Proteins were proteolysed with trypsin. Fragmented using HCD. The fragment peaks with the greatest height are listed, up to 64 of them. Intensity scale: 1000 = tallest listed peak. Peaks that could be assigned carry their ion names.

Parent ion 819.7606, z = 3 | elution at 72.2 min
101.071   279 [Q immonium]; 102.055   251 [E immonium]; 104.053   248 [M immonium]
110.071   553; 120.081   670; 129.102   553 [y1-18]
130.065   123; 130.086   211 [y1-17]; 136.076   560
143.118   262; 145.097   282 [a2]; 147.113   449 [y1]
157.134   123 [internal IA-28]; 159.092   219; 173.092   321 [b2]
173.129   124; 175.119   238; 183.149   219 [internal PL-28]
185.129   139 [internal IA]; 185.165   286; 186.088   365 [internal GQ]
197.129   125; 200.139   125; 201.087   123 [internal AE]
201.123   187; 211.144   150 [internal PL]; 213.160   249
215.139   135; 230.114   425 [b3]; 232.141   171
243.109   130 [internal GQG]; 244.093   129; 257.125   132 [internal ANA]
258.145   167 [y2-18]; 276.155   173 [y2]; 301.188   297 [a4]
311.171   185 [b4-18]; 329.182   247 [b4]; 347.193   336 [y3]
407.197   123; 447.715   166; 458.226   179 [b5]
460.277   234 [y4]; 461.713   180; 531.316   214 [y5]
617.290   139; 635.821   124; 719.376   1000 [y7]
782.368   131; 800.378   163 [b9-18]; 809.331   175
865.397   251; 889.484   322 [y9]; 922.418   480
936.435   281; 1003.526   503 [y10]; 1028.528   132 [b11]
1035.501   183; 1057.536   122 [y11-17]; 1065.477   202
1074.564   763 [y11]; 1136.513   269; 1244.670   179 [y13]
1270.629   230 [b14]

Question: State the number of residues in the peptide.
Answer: Number of residues: 26.

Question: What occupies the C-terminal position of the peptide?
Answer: Lysine (K).

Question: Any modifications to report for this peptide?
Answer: None to report.

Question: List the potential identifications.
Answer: {"TAGVETTTGPLGQGIANAVGMAIAEK": "near certain"}

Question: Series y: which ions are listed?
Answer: y1, y2, y3, y4, y5, y7, y9, y10, y11 and y13.

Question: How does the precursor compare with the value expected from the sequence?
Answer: Expected m/z 819.7600; deviation +0.8 ppm.

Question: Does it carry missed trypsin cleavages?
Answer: Missed cleavages: none.